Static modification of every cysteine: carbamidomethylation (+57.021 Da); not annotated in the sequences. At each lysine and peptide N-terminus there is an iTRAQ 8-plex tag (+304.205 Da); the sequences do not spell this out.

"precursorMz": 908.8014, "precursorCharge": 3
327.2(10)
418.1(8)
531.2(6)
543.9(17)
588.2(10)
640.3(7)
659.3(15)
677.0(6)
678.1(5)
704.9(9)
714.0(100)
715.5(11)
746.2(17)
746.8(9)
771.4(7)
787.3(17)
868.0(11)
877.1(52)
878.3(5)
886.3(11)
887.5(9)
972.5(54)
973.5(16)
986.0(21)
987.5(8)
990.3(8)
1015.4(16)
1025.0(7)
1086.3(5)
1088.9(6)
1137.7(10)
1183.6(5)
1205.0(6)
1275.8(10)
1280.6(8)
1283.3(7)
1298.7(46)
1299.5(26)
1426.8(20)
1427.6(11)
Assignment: LLQSPEPNDPQDAEVAQHYLR (firm)
PTMs: only the fixed ones
Matched intensity: 76%
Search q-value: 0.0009
Protein match: Ubiquitin-conjugating enzyme E2 1 (UBC1, P21734)
Position in protein: 112-132
Organism: Saccharomyces cerevisiae
Neutral mass: 2723.382 Da
Order not shown by the fragments: P5-E6, P7-N8, P10-D12, A16-Q17, Y19-L20
Peak identities:
714.0 → y12++
972.5 → b6
877.1 → y15++
1298.7 → b9
1426.8 → y12
787.3 → y6
543.9 → y9++
746.2 → b4
973.5 → b6 13C
1015.4 → y8
659.3 → b3
868.0 → y15-H2O++
886.3 → y7
1275.8 → b20++
1137.7 → b18++
588.2 → y4
704.9 → y12-H2O++
418.1 → b1
990.3 → y17++
1280.6 → b9-H2O
771.4 → y13++
531.2 → b2
1183.6 → b8
1086.3 → y9

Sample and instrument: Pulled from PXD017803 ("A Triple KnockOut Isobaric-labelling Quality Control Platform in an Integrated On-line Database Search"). Species sampled: Saccharomyces cerevisiae. Digestion: trypsin. Which fragmentation method? CID. Fragment m/z values are accurate only to about 0.5.